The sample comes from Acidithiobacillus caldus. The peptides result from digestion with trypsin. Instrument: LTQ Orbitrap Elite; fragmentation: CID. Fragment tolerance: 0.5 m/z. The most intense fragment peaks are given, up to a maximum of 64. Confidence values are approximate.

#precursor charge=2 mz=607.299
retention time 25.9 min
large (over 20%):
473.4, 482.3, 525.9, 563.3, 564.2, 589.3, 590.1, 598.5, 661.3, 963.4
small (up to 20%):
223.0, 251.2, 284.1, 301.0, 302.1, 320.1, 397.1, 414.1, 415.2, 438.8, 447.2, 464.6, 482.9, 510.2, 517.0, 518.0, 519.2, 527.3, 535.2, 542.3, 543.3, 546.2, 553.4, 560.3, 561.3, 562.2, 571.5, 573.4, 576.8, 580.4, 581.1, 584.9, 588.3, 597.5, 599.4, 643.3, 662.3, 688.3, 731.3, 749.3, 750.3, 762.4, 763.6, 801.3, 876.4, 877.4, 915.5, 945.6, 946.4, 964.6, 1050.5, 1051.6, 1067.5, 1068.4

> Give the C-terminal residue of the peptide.
Residue: lysine (K).

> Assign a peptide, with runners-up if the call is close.
YSSNTTLYHK (confidence 99%)

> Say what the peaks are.
284.1	y2
447.2	y3
560.3	y4
661.3	y5
762.4	y6
876.4	y7
438.8	y7 2+
963.4	y8
482.3	y8 2+
1050.5	y9
525.9	y9 2+
251.2	b2
1067.5	b9
542.3	y4-H2O
643.3	y5-H2O
946.4	y8-NH3
473.4	y8-H2O 2+
320.1	b3-H2O
535.2	b5-H2O
749.3	b7-H2O
223.0	a2
598.5	precursor-H2O 2+
561.3	y4 13C
662.3	y5 13C
763.6	y6 13C
877.4	y7 13C
964.6	y8 13C
1051.6	y9 13C
1068.4	b9 13C

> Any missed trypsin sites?
No missed cleavages.